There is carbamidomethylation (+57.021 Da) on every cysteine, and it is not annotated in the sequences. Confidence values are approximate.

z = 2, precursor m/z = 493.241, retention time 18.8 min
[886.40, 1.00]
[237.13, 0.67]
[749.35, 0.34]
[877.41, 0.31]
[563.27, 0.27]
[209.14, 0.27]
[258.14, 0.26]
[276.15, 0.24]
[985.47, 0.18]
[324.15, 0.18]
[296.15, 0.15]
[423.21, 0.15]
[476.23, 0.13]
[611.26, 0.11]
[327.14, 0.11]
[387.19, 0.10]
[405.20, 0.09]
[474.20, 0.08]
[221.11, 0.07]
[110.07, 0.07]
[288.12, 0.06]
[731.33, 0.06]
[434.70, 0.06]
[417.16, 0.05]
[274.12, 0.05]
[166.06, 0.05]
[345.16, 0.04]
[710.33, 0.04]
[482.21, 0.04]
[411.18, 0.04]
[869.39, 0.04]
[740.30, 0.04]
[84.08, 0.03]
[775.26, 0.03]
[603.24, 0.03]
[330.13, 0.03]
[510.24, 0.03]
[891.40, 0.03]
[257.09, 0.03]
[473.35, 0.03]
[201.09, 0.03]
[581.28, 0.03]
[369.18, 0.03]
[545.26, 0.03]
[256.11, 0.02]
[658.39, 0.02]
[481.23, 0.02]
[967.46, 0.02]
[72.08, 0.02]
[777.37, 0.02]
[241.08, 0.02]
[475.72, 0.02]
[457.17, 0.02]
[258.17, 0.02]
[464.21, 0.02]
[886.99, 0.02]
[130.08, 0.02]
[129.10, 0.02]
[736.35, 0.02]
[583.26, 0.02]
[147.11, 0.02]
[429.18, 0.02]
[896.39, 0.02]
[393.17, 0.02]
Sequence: VHWSAEEK
ID confidence: firm
Molecular formula: C44H64N12O14 | Matched intensity: 81% | Bond coverage: 7 of 7 | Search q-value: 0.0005 | Order not fixed by the main ion series: none
Assigned peaks:
  886.40 y(7)
  237.13 b(2)
  749.35 y(6)
  563.27 y(5)
  209.14 a(2)
  258.14 y(2)-H2O
  276.15 y(2)
  985.47 prec
  324.15 int. HW
  296.15 int. HW-CO
  423.21 b(3)
  476.23 y(4)
  327.14 int. WSA-H2O
  387.19 y(3)-H2O
  405.20 y(3)
  474.20 int. WSAE
  110.07 immonium H
  288.12 int. SAE
  434.70 y(7)-H2O++
  417.16 int. SAEE
  274.12 int. WS
  345.16 int. WSA
  710.33 b(6)
  482.21 int. HWSA
  411.18 int. HWS
  84.08 immonium K-NH3
  330.13 int. AEE
  510.24 b(4)
  201.09 int. AE
  581.28 b(5)
  545.26 y(5)-H2O
  256.11 int. WS-H2O
  72.08 immonium V
  130.08 y(1)-NH3
  129.10 y(1)-H2O
  147.11 y(1)
  393.17 int. HWS-H2O

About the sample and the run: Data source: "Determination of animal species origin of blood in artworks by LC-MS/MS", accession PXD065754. Sample conditions: extract: tryptic peptide digest. Digestion enzyme: trypsin. The instrument used was timsTOF HT.